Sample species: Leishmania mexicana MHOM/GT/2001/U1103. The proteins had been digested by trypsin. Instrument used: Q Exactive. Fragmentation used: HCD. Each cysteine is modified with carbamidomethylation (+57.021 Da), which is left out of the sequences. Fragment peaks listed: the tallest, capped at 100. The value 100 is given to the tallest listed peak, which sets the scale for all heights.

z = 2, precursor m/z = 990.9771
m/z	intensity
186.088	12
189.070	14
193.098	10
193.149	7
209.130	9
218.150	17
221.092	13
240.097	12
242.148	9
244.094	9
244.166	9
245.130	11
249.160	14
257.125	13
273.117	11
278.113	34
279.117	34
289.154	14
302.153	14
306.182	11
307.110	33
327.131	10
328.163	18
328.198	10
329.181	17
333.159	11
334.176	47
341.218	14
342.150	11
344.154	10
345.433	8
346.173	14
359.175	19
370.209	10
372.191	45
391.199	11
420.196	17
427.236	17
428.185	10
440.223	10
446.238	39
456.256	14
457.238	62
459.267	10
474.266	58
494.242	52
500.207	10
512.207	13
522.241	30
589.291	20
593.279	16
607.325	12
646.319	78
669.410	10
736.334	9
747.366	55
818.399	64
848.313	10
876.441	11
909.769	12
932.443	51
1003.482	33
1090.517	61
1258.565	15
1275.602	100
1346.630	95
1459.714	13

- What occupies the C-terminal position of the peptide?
  Lysine, symbol K.

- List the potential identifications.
  - GMLGYIAGQSANATGDQQAK 0.99

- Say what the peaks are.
  * 1275.602 = y(13)
* 1346.630 = y(14)
* 646.319 = y(6)
* 818.399 = y(8)
* 457.238 = y(4)-NH3
* 1090.517 = y(11)
* 474.266 = y(4)
* 747.366 = y(7)
* 494.242 = a(5)
* 932.443 = y(9)
* 334.176 = internal-LGY
* 1003.482 = y(10)
* 522.241 = b(5)
* 589.291 = y(5)
* 359.175 = b(4)
* 328.163 = internal-QQA
* 329.181 = y(3)-NH3
* 218.150 = y(2)
* 1258.565 = y(13)-NH3
* 456.256 = y(4)-H2O
* 189.070 = b(2)
* 302.153 = b(3)
* 1459.714 = y(15)
* 221.092 = internal-GY
* 257.125 = internal-QQ
* 186.088 = internal-GQ
* 245.130 = internal-ML
* 273.117 = internal-GQS
* 344.154 = internal-AGQS
* 193.098 = internal-GY-CO
* 328.198 = y(3)-H2O
* 370.209 = internal-IAGQ
* 242.148 = internal-IAG
* 244.094 = internal-DQ

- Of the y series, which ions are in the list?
  y2, y4, y5, y6, y7, y8, y9, y10, y11, y13, y14 and y15.

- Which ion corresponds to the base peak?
  m/z 1275.602 corresponds to y(13), i.e. the last 13 residues (GQSANATGDQQAK), charge 1+.

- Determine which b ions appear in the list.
  b2, b3, b4 and b5.

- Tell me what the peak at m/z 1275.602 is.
  The peak at m/z 1275.602 belongs to y(13), i.e. the last 13 residues (GQSANATGDQQAK), charge 1+.